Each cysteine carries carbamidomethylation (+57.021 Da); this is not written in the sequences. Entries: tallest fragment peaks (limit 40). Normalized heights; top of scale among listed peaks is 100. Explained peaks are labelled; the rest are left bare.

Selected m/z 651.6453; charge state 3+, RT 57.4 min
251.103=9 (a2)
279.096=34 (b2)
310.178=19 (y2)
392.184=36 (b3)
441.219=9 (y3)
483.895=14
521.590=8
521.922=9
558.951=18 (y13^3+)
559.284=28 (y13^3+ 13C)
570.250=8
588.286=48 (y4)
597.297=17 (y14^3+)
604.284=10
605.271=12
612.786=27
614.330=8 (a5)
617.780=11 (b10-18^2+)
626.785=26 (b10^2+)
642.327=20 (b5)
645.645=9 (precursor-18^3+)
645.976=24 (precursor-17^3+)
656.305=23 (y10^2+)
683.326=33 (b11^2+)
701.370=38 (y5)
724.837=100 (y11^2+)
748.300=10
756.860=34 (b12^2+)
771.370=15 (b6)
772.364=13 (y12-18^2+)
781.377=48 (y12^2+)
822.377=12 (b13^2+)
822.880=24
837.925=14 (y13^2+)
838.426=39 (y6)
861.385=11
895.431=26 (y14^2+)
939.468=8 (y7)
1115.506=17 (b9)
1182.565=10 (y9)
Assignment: YDILHEENTHIFMYK (near certain)
Mods: none
Explained intensity: 85%
Observed mass: 1951.914 Da

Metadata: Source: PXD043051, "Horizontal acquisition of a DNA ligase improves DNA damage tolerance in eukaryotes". The sample analysed here came from Adineta vaga. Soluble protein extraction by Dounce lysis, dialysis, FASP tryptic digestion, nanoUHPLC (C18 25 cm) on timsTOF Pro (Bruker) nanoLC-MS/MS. Sample conditions: material: whole animal soluble protein extract. Protein digestion was performed with trypsin. MS/MS acquired on timsTOF Pro.